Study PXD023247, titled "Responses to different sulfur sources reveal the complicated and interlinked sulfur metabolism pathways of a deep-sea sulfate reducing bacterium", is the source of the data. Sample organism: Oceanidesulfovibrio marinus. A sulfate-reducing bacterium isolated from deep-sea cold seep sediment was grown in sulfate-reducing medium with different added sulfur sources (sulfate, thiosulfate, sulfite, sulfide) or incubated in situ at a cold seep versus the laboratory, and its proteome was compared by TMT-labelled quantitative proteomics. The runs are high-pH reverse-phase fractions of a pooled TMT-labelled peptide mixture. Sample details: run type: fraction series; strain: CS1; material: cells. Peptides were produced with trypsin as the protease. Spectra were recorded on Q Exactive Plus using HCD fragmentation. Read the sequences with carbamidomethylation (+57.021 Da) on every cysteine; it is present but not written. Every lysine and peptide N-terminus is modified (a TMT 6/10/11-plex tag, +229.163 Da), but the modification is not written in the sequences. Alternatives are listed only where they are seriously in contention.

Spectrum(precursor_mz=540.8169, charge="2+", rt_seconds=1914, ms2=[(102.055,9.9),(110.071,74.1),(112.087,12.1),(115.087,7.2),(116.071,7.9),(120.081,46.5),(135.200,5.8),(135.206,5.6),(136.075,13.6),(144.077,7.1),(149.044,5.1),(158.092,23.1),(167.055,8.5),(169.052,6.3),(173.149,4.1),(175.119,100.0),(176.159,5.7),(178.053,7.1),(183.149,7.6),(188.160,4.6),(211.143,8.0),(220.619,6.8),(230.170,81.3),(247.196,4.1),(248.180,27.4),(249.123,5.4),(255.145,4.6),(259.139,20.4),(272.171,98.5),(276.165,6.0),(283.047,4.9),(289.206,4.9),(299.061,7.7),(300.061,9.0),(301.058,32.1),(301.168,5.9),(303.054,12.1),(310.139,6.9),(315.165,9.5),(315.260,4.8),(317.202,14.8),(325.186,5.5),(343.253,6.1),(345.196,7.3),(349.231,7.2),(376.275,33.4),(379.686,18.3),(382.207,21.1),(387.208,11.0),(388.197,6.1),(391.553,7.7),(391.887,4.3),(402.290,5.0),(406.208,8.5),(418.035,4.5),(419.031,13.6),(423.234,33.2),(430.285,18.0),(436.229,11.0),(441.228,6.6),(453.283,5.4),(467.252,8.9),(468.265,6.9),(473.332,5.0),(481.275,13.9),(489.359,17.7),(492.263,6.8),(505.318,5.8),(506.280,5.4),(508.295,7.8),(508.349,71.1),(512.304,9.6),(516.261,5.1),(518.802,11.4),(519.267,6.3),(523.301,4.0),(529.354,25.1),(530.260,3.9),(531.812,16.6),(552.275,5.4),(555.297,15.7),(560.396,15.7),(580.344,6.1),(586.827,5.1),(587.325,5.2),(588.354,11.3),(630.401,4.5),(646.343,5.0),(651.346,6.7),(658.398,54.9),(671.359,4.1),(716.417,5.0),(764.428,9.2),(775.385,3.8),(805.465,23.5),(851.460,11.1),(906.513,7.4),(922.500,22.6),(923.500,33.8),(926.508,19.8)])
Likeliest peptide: SLVEFTR [99%]
Theoretical neutral mass: 1079.6178 Da
Error: +1.3 ppm
From protein: Phosphatidylglycerol--prolipoprotein diacylglyceryl transferase (lgt, A0A6P1ZBQ8)
Order taken from the database: none
Matched peaks: 175.119 y1, 276.165 y2, 423.234 y3, 552.275 y4, 651.346 y5, 764.428 y6, 317.202 b1, 430.285 b2, 529.354 b3, 658.398 b4, 805.465 b5, 906.513 b6, 158.092 y1-NH3, 259.139 y2-NH3, 406.208 y3-NH3, 289.206 a1, 402.290 a2, 630.401 a4, 531.812 p-H2O 2+, 102.055 Imm-E, 112.087 Imm-R-NH3, 120.081 Imm-F, 230.170 whole tag